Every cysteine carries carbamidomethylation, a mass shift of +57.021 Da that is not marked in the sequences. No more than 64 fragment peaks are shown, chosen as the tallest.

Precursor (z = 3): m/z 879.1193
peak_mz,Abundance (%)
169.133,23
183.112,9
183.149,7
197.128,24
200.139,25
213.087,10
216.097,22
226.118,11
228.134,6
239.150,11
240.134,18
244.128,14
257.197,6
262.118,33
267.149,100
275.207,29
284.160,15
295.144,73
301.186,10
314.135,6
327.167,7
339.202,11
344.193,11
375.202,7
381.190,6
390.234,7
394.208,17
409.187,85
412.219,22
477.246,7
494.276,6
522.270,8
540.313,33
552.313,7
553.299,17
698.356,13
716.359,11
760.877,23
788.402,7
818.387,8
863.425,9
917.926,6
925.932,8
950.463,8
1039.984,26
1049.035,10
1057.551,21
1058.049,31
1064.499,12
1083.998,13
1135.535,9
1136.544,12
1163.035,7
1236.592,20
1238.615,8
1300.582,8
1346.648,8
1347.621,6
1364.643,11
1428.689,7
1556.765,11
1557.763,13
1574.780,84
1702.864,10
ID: FFNLPVSQKPIQTANSFYYDKK [99%]
Formula: C125H183N29O34
Calculated monoisotopic mass: 2634.3482 Da
Intensity explained: 79%
Backbone bonds with an ion: 15 of 21
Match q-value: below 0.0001
From protein: Uncharacterized protein (Fjoh_0865, A5FLM0)
Residues: 252-273
Species: Flavobacterium johnsoniae
Measured neutral mass: 2634.336 Da
Assigned peaks:
275.207 → y2 +KK
390.234 → y3 +D
553.299 → y4 +Y
716.359 → y5 +Y
863.425 → y6 +F
950.463 → y7 +S
1064.499 → y8 +N
1135.535 → y9 +A
1236.592 → y10 +T
1364.643 → y11 +Q
1574.780 → y13 +PI
1702.864 → y14 +K
1057.551 → y18^2
295.144 → b2 +FF
409.187 → b3 +N
522.270 → b4 +L
257.197 → y2-18
698.356 → y5-18
1346.648 → y11-18
1347.621 → y11-17
1556.765 → y13-18
1557.763 → y13-17
1049.035 → y18-17^2
788.402 → b7-17
267.149 → a2
381.190 → a3
494.276 → a4
169.133 → int. PV-28
197.128 → int. PV
200.139 → int. NL-28
216.097 → int. SQ
228.134 → int. NL
244.128 → int. DK
262.118 → int. FN
284.160 → int. PVS
339.202 → int. PIQ
344.193 → int. SQK
375.202 → int. FNL
412.219 → int. PVSQ
540.313 → int. PVSQK
1058.049 → y18^2 isotope
1136.544 → y9 isotope

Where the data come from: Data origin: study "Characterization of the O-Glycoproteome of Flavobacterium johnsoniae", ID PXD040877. Organism of origin: Flavobacterium johnsoniae UW101. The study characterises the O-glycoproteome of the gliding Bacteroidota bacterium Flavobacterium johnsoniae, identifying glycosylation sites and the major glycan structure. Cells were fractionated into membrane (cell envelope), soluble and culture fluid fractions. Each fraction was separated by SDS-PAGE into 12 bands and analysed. Recorded for this sample: strain: UW101; extract: SDS-PAGE gel bands, trypsin digest. Digested with trypsin. The data come from Orbitrap Fusion Lumos.